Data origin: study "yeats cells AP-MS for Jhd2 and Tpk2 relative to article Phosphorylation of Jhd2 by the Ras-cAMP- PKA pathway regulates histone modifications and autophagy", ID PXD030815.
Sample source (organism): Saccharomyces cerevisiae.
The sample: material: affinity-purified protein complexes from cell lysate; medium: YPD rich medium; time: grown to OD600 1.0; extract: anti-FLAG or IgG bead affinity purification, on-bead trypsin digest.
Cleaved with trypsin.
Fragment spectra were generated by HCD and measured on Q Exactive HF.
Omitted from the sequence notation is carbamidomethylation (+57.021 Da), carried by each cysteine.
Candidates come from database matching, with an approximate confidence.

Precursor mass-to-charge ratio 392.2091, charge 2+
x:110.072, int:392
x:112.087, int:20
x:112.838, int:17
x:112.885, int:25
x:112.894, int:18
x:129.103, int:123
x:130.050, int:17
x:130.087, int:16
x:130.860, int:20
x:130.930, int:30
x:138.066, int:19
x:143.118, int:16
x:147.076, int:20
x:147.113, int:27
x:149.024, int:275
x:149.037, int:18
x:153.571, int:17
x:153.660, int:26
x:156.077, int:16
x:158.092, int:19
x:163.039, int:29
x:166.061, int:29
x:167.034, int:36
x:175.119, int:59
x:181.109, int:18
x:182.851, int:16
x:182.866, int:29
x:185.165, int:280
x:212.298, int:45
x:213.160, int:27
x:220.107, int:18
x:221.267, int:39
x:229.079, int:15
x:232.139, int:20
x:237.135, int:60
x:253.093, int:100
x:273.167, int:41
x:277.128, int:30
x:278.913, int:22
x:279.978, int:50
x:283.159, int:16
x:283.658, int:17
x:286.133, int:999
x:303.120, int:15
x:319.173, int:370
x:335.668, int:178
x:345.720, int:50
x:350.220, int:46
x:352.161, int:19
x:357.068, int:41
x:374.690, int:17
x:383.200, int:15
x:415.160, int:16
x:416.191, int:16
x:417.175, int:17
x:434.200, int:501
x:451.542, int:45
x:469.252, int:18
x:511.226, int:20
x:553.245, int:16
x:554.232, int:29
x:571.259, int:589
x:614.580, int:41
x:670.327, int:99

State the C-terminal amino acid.
Arginine, written R.

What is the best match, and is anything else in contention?
IVHDSGR
Confidence in the match: firm

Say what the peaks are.
175.119 y1, 232.139 y2, 319.173 y3, 434.200 y4, 571.259 y5, 286.133 y5^2, 670.327 y6, 335.668 y6^2, 213.160 b2, 350.220 b3, 158.092 y1-NH3, 416.191 y4-H2O, 417.175 y4-NH3, 553.245 y5-H2O, 554.232 y5-NH3, 277.128 y5-H2O^2, 185.165 a2, 383.200 parent-H2O^2, 237.135 VH internal, 253.093 HD internal, 352.161 VHD internal, 110.072 Imm-H, 112.087 Imm-R-NH3

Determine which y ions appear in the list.
y1, y2, y3, y4, y5 and y6.

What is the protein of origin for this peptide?
Large ribosomal subunit protein uL2B (RPL2B, P0CX46), residues 48 to 54.

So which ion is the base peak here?
The peak at m/z 286.133 comes from y5^2, that is, the last 5 residues (HDSGR), charge 2+.